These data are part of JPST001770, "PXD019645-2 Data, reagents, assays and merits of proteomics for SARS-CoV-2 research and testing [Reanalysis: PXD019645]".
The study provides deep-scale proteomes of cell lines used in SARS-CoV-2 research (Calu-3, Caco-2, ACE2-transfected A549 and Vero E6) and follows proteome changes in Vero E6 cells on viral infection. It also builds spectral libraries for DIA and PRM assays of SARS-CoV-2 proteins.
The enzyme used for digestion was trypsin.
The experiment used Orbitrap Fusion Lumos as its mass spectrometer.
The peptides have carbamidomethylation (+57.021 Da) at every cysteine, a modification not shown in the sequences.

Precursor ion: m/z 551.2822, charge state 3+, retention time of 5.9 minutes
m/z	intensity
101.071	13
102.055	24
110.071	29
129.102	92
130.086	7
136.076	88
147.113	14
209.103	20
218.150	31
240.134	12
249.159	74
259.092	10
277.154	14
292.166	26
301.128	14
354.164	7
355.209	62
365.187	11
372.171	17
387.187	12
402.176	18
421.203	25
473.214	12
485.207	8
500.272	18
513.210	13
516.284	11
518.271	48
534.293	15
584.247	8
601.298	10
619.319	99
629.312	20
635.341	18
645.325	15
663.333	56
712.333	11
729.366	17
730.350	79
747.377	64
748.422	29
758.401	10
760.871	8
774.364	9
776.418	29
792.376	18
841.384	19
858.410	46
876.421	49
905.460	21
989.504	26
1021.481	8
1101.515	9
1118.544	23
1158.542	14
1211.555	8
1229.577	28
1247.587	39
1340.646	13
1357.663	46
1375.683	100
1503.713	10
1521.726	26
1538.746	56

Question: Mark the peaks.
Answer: 147.113 -> y1 +K, 218.150 -> y2 +A, 355.209 -> y3 +H, 518.271 -> y4 +Y, 619.319 -> y5 +T, 747.377 -> y6 +Q, 876.421 -> y7 +E, 989.504 -> y8 +L, 1118.544 -> y9 +E, 1247.587 -> y10 +E, 1375.683 -> y11 +K, 1538.746 -> y12 +Y, 277.154 -> b2 +LY, 534.293 -> b4 +KE, 663.333 -> b5 +E, 776.418 -> b6 +L, 905.460 -> b7 +E, 129.102 -> y1-H2O, 130.086 -> y1-NH3, 729.366 -> y6-H2O, 730.350 -> y6-NH3, 365.187 -> y6-H2O^2, 858.410 -> y7-H2O, 1101.515 -> y9-NH3, 1229.577 -> y10-H2O, 1357.663 -> y11-H2O, 1521.726 -> y12-NH3, 760.871 -> y12-H2O^2, 516.284 -> b4-H2O, 645.325 -> b5-H2O, 758.401 -> b6-H2O, 249.159 -> a2, 635.341 -> a5, 748.422 -> a6, 209.103 -> int(HA), 259.092 -> int(EE), 292.166 -> int(YK), 301.128 -> int(YH), 387.187 -> int(KEE), 402.176 -> int(TYH), 473.214 -> int(TYHA), 500.272 -> int(KEEL), 101.071 -> imm Q, 102.055 -> imm E, 110.071 -> imm H, 136.076 -> imm Y

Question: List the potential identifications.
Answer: LYKEELEQTYHAK (99%)

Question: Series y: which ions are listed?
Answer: y1, y2, y3, y4, y5, y6, y7, y8, y9, y10, y11 and y12.

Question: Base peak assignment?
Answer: The annotation at m/z 1375.683 is y11, which stands for the last 11 residues (KEELEQTYHAK), charge 1+.

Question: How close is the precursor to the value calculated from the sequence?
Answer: The expected m/z is 551.2824, making the error -0.3 ppm.

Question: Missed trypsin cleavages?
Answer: Missed cleavage count: 1; located after K3.